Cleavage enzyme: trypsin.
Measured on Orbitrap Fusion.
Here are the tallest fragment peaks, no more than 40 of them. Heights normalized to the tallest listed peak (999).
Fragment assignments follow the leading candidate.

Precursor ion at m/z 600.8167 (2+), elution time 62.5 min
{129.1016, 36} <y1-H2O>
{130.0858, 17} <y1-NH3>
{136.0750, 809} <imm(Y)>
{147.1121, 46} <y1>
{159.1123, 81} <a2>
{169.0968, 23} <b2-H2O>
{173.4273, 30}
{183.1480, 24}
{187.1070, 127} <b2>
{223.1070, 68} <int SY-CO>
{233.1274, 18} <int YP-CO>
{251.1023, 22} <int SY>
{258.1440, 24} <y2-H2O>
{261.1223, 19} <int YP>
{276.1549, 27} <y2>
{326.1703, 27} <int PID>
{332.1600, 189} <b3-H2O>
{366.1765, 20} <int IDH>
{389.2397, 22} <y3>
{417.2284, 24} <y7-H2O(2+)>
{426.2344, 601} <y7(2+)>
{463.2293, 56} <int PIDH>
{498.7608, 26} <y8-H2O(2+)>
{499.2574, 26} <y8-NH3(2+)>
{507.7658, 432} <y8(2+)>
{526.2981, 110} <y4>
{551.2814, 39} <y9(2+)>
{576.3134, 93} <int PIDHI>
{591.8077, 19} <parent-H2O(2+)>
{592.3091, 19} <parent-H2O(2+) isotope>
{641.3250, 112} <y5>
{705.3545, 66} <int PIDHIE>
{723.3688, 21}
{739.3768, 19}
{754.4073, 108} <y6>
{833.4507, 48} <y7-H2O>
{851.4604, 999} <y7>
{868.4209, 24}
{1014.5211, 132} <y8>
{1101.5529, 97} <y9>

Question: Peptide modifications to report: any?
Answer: None to report.

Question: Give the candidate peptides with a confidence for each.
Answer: VSYPIDHIEK
Estimated probability: 99%
Could also be: n/a

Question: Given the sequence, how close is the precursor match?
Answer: The calculated m/z is 600.8166, so the error is +0.2 ppm.